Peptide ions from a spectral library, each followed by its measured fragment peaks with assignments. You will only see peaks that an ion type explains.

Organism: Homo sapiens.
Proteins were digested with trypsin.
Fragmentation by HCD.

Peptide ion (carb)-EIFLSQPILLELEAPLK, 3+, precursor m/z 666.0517
'120.082': 22 [F immonium]
'129.103': 7 [y1-H2O]
'145.061': 20 [a1]
'147.113': 7 [y1]
'173.056': 100 [b1]
'183.150': 29 [int. PI-CO]
'211.145': 9 [int. PI]
'216.098': 8 [int. SQ]
'233.165': 25 [int. IF-CO]
'258.147': 7 [a2]
'261.160': 25 [int. IF]
'286.141': 69 [b2]
'324.227': 7 [int. PIL]
'357.250': 42 [y3]
'428.287': 33 [y4]
'433.209': 47 [b3]
'539.321': 6 [y5-H2O]
'546.292': 20 [b4]
'557.332': 19 [y5]
'566.356': 7 [int. PILLE]
'618.390': 7 [y11^2]
'670.411': 30 [y6]
'799.461': 55 [y7]
'912.548': 41 [y8]
'1025.623': 55 [y9]
'1235.762': 57 [y11]
Chance of being right: 0.99

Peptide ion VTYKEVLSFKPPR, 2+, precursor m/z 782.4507
'136.076': 29 [Y immonium]
'173.130': 5 [a2]
'175.120': 9 [y1]
'183.113': 5 [b2-H2O]
'201.124': 9 [b2]
'292.167': 32 [int. YK]
'346.177': 8 [b3-H2O]
'352.199': 6 [y3-NH3]
'369.226': 100 [y3]
'421.210': 6 [int. YKE]
'497.319': 17 [y4]
'600.859': 36 [y10^2]
'603.314': 15 [b5-H2O]
'621.332': 33 [b5]
'644.388': 10 [y5]
'692.397': 5 [a6]
'720.399': 33 [b6]
'731.426': 60 [y6]
'773.443': 20 [parent-H2O^2]
'773.944': 24 [parent-NH3^2]
'833.477': 17 [b7]
'844.505': 68 [y7]
'943.573': 57 [y8]
'1054.603': 7 [y9-H2O]
'1072.621': 79 [y9]
'1195.675': 7 [b10]
'1200.712': 22 [y10]
'1363.771': 15 [y11]
Chance of being right: 0.99

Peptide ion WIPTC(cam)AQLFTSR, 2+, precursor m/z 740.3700
'120.081': 18 [F immonium]
'133.043': 12 [C(cam) immonium]
'159.092': 18 [W immonium]
'171.113': 28 [int. PT-CO]
'175.120': 15 [y1]
'199.108': 21 [int. PT]
'262.151': 8 [y2]
'272.176': 94 [a2]
'360.138': 8 [int. C(cam)AQ]
'363.199': 8 [y3]
'510.270': 24 [y4]
'558.235': 9 [int. PTC(cam)AQ]
'590.791': 9 [y10^2]
'591.293': 9 [y10^2 13C]
'623.352': 24 [y5]
'751.416': 22 [y6]
'822.447': 45 [y7]
'982.481': 56 [y8]
'1083.528': 29 [y9]
'1180.581': 100 [y10]
Chance of being right: 0.90